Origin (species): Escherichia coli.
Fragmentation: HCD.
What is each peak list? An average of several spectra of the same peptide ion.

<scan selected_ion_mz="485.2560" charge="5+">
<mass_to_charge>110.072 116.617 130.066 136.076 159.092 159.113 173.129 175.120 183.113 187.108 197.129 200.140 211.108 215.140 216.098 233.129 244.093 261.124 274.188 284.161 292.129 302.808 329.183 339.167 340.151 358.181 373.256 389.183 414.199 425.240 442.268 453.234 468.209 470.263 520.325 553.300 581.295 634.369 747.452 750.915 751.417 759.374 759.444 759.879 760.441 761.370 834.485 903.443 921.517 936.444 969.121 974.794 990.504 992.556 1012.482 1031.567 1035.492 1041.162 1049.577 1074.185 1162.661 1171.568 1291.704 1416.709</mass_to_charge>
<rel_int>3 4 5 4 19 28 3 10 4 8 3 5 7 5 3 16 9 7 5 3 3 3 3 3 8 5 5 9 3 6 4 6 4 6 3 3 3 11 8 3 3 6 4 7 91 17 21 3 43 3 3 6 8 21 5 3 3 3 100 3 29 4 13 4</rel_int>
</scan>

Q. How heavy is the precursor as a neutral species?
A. Evaluating 5 × (m/z − 1.00728) gives 2421.244 Da.

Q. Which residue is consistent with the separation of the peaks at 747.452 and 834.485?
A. The step is 87.033; serine (S) has residue mass 87.032 and matches it.

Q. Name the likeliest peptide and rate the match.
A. DREM(ox)TVRLNELGASSINFVVR
P(correct): 99%
Other contenders: none

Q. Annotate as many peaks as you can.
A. 175.120 = y(1), 216.098 = internal GAS, 244.093 = internal NE, 274.188 = y(2), 329.183 = internal LGAS, 373.256 = y(3), 414.199 = internal NELG, 470.263 = internal LNEL, 520.325 = y(4), 634.369 = y(5), 747.452 = y(6), 750.915 = y(14)-H2O++, 751.417 = y(14)-H2O++ iso1, 834.485 = y(7), 921.517 = y(8), 992.556 = y(9), 1031.567 = y(10)-H2O, 1049.577 = y(10), 1162.661 = y(11), 1291.704 = y(12)

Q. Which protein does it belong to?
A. Small-conductance mechanosensitive channel (mscS, P0C0S1), residues 218 to 238.

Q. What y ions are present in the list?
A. y1, y2, y3, y4, y5, y6, y7, y8, y9, y10, y11 and y12.